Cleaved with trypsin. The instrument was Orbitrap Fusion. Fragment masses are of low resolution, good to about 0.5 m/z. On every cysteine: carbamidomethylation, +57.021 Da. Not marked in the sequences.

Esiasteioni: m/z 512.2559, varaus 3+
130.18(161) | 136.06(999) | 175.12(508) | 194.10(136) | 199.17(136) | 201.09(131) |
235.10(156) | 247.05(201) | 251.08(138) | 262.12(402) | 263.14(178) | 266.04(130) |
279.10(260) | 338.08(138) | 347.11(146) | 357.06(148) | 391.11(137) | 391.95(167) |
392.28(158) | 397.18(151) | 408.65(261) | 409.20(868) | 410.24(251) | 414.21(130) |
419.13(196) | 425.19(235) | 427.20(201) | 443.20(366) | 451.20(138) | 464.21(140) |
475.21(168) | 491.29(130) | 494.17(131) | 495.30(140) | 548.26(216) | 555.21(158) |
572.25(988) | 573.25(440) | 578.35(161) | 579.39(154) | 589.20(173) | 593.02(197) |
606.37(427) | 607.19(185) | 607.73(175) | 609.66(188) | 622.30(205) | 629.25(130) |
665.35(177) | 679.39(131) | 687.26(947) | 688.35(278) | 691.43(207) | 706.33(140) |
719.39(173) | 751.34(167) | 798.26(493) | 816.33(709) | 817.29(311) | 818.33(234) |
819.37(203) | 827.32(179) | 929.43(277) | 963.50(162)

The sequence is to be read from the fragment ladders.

For the precursor at m/z 512.2559 in charge state 3+, the neutral mass is 1533.746 Da.

Reading from the C-terminal end, the y series starts at water plus a proton (19.018):
y1 175.12: +156.10 = R
y2 262.12: +87.00 = S
y3 409.20: +147.08 = F
y4 572.25: +163.05 = Y
y5 687.26: +115.01 = D
y6 816.33: +129.07 = E
y7 929.43: +113.10 = L/I
Subtract the last y ion from the whole peptide (MH+): 605.32 = unidentified residues

b series (read from the N-terminus; start 1.007, a proton):
b? 443.20: +442.19 = unidentified residues
b? 606.37: +163.17 = Y
b? 719.39: +113.02 = L/I
b? 963.50: +244.11 = possibly D + E, or F + P, or L/I + M, or M(+15.99) + P (order not shown)

Result: [442.19]YLEDYFSR, incomplete where a mass is shown. Leu and Ile weigh the same, so both are written L.

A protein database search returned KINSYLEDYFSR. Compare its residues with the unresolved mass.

The gap of 442.19 is KINS, calculated 442.254.
Calculated mass 1533.746 Da; observed 1533.746 Da.

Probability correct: 99%
Marked peaks:
136.06,imm(Y)
175.12,y1
262.12,y2
408.65,y6++
409.20,y3
410.24,y3 isotope
425.19,b4-H2O or b7++
443.20,b4
572.25,y4
573.25,y4 isotope
578.35,a5
606.37,b5
607.19,b5 isotope
687.26,y5
688.35,y5 isotope
719.39,b6
816.33,y6
817.29,y6 isotope
929.43,y7
963.50,b8